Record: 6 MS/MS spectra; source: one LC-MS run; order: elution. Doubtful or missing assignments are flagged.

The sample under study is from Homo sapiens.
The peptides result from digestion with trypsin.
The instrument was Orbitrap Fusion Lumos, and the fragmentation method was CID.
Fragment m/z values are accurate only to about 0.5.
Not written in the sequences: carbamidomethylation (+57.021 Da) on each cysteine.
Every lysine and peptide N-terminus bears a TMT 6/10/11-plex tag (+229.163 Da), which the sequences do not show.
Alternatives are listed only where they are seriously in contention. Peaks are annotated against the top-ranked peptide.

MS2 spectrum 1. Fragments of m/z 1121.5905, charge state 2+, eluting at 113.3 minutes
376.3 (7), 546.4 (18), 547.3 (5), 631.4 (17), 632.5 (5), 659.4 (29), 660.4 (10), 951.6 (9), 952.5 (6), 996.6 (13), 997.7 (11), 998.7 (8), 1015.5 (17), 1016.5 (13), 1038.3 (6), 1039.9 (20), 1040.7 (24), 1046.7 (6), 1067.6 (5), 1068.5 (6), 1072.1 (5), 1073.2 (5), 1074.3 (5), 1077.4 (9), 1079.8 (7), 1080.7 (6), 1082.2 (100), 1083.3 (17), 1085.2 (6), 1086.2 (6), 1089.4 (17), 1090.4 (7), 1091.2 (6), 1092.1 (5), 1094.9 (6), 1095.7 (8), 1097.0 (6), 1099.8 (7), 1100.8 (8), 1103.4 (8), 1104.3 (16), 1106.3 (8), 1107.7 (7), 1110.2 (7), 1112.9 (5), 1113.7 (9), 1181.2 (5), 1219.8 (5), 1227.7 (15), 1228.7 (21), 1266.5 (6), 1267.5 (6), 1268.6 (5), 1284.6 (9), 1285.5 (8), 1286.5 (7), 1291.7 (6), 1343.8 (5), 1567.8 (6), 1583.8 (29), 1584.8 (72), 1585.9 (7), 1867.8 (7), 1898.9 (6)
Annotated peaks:
376.3  y(1) +K
951.6  y(6)
1227.7  y(8) +YI
1583.8  y(12)
546.4  b(3) +DSN
659.4  b(4) +I
1015.5  b(8)
1291.7  b(10) +YI
1046.7  y(7)-H2O
631.4  a(4)
547.3  b(3) 13C
660.4  b(4) 13C
952.5  y(6) 13C
1016.5  b(8) 13C
Call: DSNIPGSDYINANYIK 90%

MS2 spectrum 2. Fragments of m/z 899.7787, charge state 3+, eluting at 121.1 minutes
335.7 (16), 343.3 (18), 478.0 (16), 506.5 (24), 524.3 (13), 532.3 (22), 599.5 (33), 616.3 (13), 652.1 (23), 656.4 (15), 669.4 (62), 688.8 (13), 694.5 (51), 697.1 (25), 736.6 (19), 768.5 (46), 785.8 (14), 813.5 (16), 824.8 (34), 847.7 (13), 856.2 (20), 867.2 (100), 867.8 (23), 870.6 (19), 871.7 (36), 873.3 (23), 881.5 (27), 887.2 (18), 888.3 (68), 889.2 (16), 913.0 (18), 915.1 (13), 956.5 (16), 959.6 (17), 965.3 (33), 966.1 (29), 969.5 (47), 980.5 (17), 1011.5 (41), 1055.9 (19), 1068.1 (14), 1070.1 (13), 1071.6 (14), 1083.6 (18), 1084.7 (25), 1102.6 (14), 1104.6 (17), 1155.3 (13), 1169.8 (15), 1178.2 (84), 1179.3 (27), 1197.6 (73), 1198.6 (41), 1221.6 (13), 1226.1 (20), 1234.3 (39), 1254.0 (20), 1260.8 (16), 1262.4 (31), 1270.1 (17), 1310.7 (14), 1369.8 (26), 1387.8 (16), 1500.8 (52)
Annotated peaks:
532.3  y(6)
669.4  y(7) +H
768.5  y(8) +V
1011.5  y(10) +NE
506.5  y(10)++
1197.6  y(11) +W
599.5  y(11)++
1310.7  y(12) +I
1178.2  y(23)++
785.8  y(23)+++
343.3  b(1) +L
813.5  b(6)
870.6  b(7) +G
969.5  b(8) +V
1084.7  b(9) +D
1387.8  b(12) +SDT
694.5  b(12)++
1500.8  b(13) +I
965.3  b(16)++ +WNE
1083.6  b(18)++ +VH
1262.4  b(23)++
956.5  b(16)-H2O++
1198.6  y(11) 13C
Call: LPCGGVGVDSDTIWNEVHSAGAAR 99%

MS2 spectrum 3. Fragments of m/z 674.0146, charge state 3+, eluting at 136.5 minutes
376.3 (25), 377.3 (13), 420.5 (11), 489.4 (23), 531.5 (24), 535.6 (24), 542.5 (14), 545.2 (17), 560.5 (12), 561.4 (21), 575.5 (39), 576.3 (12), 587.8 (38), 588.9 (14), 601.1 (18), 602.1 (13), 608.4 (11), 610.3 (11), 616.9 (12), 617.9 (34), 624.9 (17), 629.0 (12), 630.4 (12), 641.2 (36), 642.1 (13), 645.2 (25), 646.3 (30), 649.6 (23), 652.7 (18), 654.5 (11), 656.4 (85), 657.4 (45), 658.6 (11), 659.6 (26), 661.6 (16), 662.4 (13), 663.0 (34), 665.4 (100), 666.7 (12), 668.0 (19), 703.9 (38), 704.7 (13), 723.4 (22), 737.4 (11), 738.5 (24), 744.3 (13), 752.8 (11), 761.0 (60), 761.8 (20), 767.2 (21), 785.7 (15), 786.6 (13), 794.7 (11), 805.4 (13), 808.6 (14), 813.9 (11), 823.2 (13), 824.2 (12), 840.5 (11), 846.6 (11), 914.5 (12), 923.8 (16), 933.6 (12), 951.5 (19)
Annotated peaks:
738.5  y(6)
420.5  y(7)++ +T
535.6  y(9)++ +MV
649.6  y(11)++ +ID
608.4  b(3) +TYN
723.4  b(4) +D
951.5  b(6) +ID
767.2  b(11)++
Call: TYNDIDMVTHLLAER 60%

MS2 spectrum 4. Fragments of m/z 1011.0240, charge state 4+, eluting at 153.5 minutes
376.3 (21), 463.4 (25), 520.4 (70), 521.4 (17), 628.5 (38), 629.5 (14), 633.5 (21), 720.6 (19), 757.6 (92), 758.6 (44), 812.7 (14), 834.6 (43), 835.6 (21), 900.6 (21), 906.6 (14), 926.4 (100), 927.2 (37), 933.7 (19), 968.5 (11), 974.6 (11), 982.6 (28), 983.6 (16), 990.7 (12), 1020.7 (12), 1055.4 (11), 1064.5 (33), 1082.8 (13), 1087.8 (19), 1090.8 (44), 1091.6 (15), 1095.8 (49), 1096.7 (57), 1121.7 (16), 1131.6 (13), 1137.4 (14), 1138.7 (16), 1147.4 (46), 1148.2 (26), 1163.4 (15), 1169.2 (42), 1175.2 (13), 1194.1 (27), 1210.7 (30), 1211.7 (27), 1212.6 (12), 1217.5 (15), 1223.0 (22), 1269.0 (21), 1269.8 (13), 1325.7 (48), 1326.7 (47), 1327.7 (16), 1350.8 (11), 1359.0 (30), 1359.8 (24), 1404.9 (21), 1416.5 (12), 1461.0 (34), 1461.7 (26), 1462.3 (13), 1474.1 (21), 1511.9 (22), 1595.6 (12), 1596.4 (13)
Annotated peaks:
376.3  y(1) +K
463.4  y(2) +S
520.4  y(3) +G
633.5  y(4) +L
720.6  y(5) +S
834.6  y(6) +N
933.7  y(7) +V
1020.7  y(8) +S
1121.7  y(9) +T
1359.0  y(24)++
1416.5  y(25)++ +D
1474.1  y(26)++ +D
628.5  b(3) +WLV
757.6  b(4) +E
982.6  b(6) +PQ
1095.8  b(7) +I
1210.7  b(8) +D
1325.7  b(9) +D
990.7  b(15)++
1055.4  b(16)++ +E
1090.8  b(17)++ +A
1147.4  b(18)++ +I
1269.0  b(20)++ +NE
1461.0  b(24)++
1595.6  b(27)-H2O++
521.4  y(3) 13C
629.5  b(3) 13C
758.6  b(4) 13C
835.6  y(6) 13C
983.6  b(6) 13C
1211.7  b(8) 13C
1326.7  b(9) 13C
Call: WLVEPQIDDPNSNLEEAINEAEAITSVNSLGSK 90%

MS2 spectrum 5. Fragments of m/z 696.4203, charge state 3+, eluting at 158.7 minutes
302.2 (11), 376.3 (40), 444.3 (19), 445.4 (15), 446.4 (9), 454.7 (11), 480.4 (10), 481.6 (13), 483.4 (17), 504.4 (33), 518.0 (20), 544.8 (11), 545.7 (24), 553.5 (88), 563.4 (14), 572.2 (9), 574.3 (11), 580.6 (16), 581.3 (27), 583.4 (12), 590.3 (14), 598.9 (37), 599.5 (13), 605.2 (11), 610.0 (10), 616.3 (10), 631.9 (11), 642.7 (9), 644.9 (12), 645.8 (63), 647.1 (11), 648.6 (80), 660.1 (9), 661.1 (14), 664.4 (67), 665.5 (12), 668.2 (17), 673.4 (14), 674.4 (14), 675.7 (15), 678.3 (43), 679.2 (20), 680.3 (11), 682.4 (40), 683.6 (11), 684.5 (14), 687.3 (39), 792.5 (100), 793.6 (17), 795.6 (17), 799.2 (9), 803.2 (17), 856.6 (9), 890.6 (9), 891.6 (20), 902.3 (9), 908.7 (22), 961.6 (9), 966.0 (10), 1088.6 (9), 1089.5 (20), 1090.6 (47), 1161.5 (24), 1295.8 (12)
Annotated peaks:
376.3  y(1) +K
504.4  y(2) +Q
664.4  y(3) +C
891.6  y(5) +VQ
590.3  y(8)++ +GCA
647.1  y(9)++ +L
795.6  b(5)
908.7  b(6) +L
483.4  b(7)++ +G
563.4  b(8)++ +C
598.9  b(9)++ +A
1295.8  b(10) +V
648.6  b(10)++
856.6  b(13)++ +QCQ
792.5  y(4) or b(12)++
665.5  y(3) 13C
Call: LLLLLLGCAVQCQK 99%

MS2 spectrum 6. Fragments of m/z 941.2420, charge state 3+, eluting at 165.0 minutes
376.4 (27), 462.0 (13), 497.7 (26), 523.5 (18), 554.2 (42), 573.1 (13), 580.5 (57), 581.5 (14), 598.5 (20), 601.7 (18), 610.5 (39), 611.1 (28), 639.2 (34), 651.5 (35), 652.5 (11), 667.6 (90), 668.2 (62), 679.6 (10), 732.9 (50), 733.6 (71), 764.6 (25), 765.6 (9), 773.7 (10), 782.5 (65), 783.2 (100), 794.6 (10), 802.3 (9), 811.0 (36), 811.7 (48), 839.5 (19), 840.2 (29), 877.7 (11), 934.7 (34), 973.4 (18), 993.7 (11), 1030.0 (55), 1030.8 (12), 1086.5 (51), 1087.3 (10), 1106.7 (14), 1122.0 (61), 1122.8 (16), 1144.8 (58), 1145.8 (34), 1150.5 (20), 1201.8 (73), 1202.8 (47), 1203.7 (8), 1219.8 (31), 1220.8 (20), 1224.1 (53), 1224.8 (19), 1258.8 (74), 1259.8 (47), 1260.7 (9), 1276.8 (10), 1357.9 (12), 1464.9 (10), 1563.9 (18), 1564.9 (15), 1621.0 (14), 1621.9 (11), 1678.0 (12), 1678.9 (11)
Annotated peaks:
376.4  y(1) +K
523.5  y(2) +F
580.5  y(3) +G
651.5  y(4) +A
764.6  y(5) +L
877.7  y(6) +L
934.7  y(7) +G
1144.8  y(9) +PI
573.1  y(9)++
1201.8  y(10) +G
1258.8  y(11) +G
1357.9  y(12) +V
679.6  y(12)++
598.5  b(4)
794.6  b(6) +PV
462.0  b(8)++ +AG
993.7  b(9) +A
1106.7  b(10) +L
1219.8  b(11) +I
1276.8  b(12) +G
667.6  b(13)++ +G
1464.9  b(14) +M
732.9  b(14)++
1563.9  b(15) +V
782.5  b(15)++
1621.0  b(16) +G
811.0  b(16)++
1678.0  b(17) +G
839.5  b(17)++
973.4  b(20)++ +PIG
1030.0  b(21)++ +L
1086.5  b(22)++ +L
1122.0  b(23)++ +A
1150.5  b(24)++ +G
1224.1  b(25)++ +F
773.7  y(14)++ or b(15)-H2O++
802.3  y(15)++ or b(16)-H2O++
581.5  y(3) 13C
652.5  y(4) 13C
765.6  y(5) 13C
1145.8  y(9) 13C
1202.8  y(10) 13C
1220.8  b(11) 13C
1259.8  y(11) 13C
1564.9  b(15) 13C
1621.9  b(16) 13C
1678.9  b(17) 13C
Call: LAALPVAGALIGGMVGGPIGLLAGFK 99%